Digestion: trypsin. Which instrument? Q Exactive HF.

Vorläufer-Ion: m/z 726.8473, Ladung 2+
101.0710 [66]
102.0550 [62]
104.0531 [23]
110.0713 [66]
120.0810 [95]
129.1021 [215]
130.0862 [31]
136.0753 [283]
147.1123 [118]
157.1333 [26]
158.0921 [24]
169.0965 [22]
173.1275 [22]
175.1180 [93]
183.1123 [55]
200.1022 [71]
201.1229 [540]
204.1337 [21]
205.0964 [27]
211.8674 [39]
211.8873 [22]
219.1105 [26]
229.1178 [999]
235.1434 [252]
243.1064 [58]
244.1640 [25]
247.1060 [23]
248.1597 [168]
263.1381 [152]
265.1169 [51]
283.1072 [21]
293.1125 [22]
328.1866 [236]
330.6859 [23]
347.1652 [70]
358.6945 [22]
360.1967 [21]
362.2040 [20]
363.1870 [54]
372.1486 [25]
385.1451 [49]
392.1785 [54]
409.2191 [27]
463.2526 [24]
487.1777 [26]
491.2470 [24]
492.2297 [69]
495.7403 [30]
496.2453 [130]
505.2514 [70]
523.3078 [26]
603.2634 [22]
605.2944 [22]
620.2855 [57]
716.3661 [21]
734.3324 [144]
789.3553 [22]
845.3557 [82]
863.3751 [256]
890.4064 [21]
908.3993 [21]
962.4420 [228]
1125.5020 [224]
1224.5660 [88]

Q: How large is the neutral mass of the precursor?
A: 1451.680 Da, from (m/z − 1.00728) × 2.

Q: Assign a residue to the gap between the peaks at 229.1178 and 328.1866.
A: Observed 99.0688, residue mass 99.0684, matched to valine (V).

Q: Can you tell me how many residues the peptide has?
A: Peptide length = 12 residues.

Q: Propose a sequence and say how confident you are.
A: VEVYVENQEDTK [99%]

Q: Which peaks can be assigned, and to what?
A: 101.0710 is imm. Q, 102.0550 is imm. E, 129.1021 is y1-H2O, 130.0862 is y1-NH3, 136.0753 is imm. Y, 147.1123 is y1, 201.1229 is a2, 229.1178 is b2, 235.1434 is internal VY-CO, 243.1064 is internal NQ, 248.1597 is y2, 263.1381 is internal VY, 328.1866 is b3, 362.2040 is internal VYV, 363.1870 is y3, 372.1486 is internal ENQ, 392.1785 is internal EVY, 463.2526 is a4, 487.1777 is internal NQED, 491.2470 is b4, 492.2297 is y4, 603.2634 is y5-NH3, 620.2855 is y5, 734.3324 is y6, 845.3557 is y7-H2O, 863.3751 is y7, 962.4420 is y8, 1125.5020 is y9, 1224.5660 is y10

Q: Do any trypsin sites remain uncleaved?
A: It has none.

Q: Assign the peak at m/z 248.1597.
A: It is y2 at m/z 248.1597: the last 2 residues (TK), charge 1+.